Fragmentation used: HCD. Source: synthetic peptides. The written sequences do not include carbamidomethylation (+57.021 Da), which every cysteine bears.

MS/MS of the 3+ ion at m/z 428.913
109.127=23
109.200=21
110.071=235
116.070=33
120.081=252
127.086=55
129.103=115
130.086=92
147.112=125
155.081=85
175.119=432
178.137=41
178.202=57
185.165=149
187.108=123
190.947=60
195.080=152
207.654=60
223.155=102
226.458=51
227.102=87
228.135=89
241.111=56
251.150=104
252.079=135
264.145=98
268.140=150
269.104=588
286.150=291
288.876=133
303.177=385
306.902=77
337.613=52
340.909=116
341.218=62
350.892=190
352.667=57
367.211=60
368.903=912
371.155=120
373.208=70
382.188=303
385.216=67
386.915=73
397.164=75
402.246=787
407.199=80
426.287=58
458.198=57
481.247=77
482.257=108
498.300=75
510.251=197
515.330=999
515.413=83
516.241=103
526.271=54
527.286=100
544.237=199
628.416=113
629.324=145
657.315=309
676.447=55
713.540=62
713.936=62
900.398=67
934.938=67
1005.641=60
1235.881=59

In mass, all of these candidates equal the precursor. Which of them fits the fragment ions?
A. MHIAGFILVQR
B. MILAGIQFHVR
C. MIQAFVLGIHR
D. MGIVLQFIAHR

Chosen: A (MHIAGFILVQR).

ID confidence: 0.99
Peak annotations:
- H immonium, 110.071
- F immonium, 120.081
- y1, 175.119
- int HI-CO, 223.155
- int VQ, 228.135
- a2, 241.111
- int HI, 251.150
- b2, 269.104
- y2-NH3, 286.150
- y2, 303.177
- int LVQ, 341.218
- b3, 382.188
- y3-NH3, 385.216
- y3, 402.246
- a5, 482.257
- y4-NH3, 498.300
- b5, 510.251
- y4, 515.330
- y5, 628.416
- a6, 629.324
- b6, 657.315